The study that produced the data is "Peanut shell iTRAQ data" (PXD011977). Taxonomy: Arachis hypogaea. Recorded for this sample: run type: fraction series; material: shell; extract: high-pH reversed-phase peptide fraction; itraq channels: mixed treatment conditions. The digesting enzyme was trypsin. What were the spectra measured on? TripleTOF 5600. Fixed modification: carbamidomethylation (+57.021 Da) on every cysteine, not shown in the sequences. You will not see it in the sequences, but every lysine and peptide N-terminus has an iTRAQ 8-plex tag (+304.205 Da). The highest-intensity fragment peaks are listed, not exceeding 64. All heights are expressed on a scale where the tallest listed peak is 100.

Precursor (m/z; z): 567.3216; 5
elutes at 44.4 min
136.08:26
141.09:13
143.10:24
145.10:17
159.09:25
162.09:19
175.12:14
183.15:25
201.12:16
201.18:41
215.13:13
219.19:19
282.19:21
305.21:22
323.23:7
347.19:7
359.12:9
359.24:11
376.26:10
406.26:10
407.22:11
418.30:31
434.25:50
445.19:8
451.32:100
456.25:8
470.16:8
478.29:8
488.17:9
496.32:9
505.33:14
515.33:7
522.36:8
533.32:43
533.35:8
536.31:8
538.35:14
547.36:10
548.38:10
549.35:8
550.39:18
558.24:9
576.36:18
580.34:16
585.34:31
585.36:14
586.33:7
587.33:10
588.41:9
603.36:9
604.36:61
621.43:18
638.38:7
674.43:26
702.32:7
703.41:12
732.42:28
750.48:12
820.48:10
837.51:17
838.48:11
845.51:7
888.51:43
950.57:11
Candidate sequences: {"EVAVGQPIAITVEDAGDIEAVK": "good"}
Monoisotopic mass: 2831.5742 Da | Precursor error: -0.9 ppm | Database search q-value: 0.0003 | Protein: Acetyltransferase component of pyruvate dehydrogenase complex (Ahy_B09g098673, A0A444XRV9) | Species: Arachis hypogaea | Precursor neutral mass: 2831.572 Da
Fragment ions:
y(1)+: 451.32
y(2)+: 550.39
y(3)+: 621.43
b(1)+: 434.25
b(2)+: 533.32
b(3)+: 604.36
b(6)+: 888.51
a(1)+: 406.26
a(2)+: 505.33
a(3)+: 576.36
internal-DAGD: 359.12
internal-TVED: 445.19
cleaved tag: 305.21